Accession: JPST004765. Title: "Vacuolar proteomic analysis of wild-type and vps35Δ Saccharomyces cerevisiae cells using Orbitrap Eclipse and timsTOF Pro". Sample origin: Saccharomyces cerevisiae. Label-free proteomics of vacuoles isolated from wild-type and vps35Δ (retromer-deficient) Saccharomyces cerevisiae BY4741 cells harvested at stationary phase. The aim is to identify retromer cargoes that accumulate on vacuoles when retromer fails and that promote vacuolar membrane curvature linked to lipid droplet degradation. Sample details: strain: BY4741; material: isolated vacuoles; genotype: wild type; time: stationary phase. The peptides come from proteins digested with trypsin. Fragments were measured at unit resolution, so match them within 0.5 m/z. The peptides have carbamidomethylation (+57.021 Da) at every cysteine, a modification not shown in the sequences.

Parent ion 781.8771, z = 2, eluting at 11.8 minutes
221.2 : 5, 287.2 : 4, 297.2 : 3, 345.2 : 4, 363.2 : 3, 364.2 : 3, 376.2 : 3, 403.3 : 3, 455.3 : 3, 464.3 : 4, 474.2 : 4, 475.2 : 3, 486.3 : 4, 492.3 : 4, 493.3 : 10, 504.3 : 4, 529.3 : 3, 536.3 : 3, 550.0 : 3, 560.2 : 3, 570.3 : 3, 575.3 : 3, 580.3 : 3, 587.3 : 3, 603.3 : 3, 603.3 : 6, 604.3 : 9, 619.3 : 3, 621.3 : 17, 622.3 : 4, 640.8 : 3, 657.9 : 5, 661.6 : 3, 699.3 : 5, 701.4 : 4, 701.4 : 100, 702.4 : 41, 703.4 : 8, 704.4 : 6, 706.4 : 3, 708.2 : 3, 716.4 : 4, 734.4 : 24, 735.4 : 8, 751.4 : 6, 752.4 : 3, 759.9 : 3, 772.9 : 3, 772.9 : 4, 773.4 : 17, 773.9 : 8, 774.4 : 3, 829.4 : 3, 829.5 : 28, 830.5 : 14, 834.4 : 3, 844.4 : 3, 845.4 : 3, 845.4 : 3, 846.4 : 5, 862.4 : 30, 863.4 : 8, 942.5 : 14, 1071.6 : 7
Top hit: FTNEELQPDSVQR, 99%
Modified residues: none; Chemical formula: C66H103N19O25; Precursor error: +1.5 ppm; Explained intensity: 70%; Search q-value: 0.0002; Residues the ladder does not order: F1-T2, P8-R13
Ion assignments:
ion	m/z
a2	221.2
b3-H2O	345.2
b3	363.2
a4	464.3
b4-H2O	474.2
b4	492.3
y9++	536.3
b5-H2O	603.3
b5-NH3 or y5	604.3
b5	621.3
b5 13C	622.3
y11++	657.9
y6	701.4
y6 13C	702.4
a6	706.4
b6-H2O	716.4
b6	734.4
b6 13C	735.4
y7	829.5
y7 13C	830.5
a7	834.4
b7-H2O	844.4
b7-NH3	845.4
b7	862.4
b7 13C	863.4
y8	942.5
y9	1071.6